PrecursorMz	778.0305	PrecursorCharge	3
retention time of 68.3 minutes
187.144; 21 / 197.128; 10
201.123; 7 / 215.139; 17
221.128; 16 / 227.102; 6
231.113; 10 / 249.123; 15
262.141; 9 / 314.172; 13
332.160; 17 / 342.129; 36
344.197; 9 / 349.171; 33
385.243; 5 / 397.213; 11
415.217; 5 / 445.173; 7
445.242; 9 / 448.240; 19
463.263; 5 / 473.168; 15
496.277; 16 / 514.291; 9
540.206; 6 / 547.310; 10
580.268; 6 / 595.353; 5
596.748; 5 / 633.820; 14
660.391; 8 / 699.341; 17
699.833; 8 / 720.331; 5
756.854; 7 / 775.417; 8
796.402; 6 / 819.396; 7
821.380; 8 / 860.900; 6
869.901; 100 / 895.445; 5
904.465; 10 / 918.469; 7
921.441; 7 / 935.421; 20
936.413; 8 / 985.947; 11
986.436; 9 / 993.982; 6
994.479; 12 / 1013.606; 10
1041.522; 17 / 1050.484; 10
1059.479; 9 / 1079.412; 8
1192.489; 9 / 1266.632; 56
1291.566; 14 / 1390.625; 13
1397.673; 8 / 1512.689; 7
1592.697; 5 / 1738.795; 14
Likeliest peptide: ITFTMPEDMPQHEDIVVSDK
Confidence in the match: 99%
PTMs: none | Chemical formula: C101H158N24O35S2 | Calculated monoisotopic mass: 2331.0763 Da | Precursor mass error: -2.8 ppm | Intensity explained: 70% | Bond coverage: 15 of 19 | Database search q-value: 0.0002 | Protein's organism: Segatella baroniae
Annotation: a2 at 187.144 | b2-H2O at 197.128 | b2 at 215.139 | internal TF-CO at 221.128 | internal PE at 227.102 | internal TF-H2O at 231.113 | internal TF at 249.123 | y2 at 262.141 | internal PED at 342.129 | b3-H2O at 344.197 | y3 at 349.171 | b4-H2O at 445.242 | y4 at 448.240 | internal MPED at 473.168 | y5 at 547.310 | y11 2+ at 633.820 | y6 at 660.391 | y12 2+ at 699.341 | internal PQHEDI at 720.331 | y13 2+ at 756.854 | y7 at 775.417 | y14 2+ at 821.380 | y15-H2O 2+ at 860.900 | y15 2+ at 869.901 | y8 at 904.465 | b8 at 935.421 | y17 2+ at 985.947 | y9 at 1041.522 | y18 2+ at 1059.479 | y11 at 1266.632 | b11 at 1291.566 | y12 at 1397.673 | y13 at 1512.689 | y15 at 1738.795

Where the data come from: The material is from Segatella baroniae B14. The sample: strain: B14; material: cells; medium: M2-B. Protease: trypsin. The spectra come from Q Exactive HF, and fragmentation was by HCD.